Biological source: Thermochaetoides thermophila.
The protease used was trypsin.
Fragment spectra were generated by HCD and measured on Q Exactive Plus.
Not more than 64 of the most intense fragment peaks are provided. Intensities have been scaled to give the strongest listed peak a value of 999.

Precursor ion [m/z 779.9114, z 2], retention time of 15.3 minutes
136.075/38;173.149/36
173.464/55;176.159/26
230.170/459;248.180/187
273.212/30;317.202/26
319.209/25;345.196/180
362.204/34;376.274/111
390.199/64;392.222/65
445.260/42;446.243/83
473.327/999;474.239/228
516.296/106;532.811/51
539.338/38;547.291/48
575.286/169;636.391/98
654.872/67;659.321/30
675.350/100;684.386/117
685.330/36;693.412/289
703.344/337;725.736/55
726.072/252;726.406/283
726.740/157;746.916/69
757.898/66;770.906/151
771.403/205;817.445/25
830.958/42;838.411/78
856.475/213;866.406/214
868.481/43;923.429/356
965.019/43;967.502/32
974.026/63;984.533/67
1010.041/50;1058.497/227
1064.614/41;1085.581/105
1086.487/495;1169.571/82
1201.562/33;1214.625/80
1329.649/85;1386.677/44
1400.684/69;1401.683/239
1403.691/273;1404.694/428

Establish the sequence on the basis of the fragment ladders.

Precursor m/z 779.9114, charge 2+, neutral mass 1557.808 Da.

Beginning at water plus a proton (19.018), read the y ions from the C-terminus:
y1 376.274: +357.256 = K(+229.16)
y2 473.327: +97.053 = P
y3 636.391: +163.064 = Y
y4 693.412: +57.021 = G
y5 856.475: +163.063 = Y
y6 984.533: +128.058 = Q
y7 1085.581: +101.048 = T
y8 1214.625: +129.044 = E
Spacing between the final y ion and MH+: 344.19 = D with the terminal +229.16

b series (read from the N-terminus; start 1.007, a proton):
b1 345.196: +344.189 = D with the terminal +229.16
b2 474.239: +129.043 = E
b3 575.286: +101.047 = T
b4 703.344: +128.058 = Q
b5 866.406: +163.062 = Y
b6 923.429: +57.023 = G
b7 1086.487: +163.058 = Y
From the final b ion to the whole peptide (MH+ minus water): 454.32 = tentatively K(+229.16) + P, order unknown

The peptide comes out as [+229.1629]-DETQYGYPK[+229.1629], calculated mass 1557.808 Da.

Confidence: secure, 99%
Annotated peaks: {"immonium Y": 136.075, "cleaved tag": 230.170, "a1": 317.202, "b1": 345.196, "y1": 376.274, "a2": 446.243, "y2": 473.327, "b2": 474.239, "a3": 547.291, "b3": 575.286, "y3": 636.391, "a4": 675.350, "b4-H2O": 685.330, "y4": 693.412, "b4": 703.344, "parent-H2O^2": 770.906, "parent-NH3^2": 771.403, "a5": 838.411, "y5": 856.475, "b5": 866.406, "b6": 923.429, "y6-NH3": 967.502, "y6": 984.533, "a7": 1058.497, "y7": 1085.581, "b7": 1086.487, "y8": 1214.625}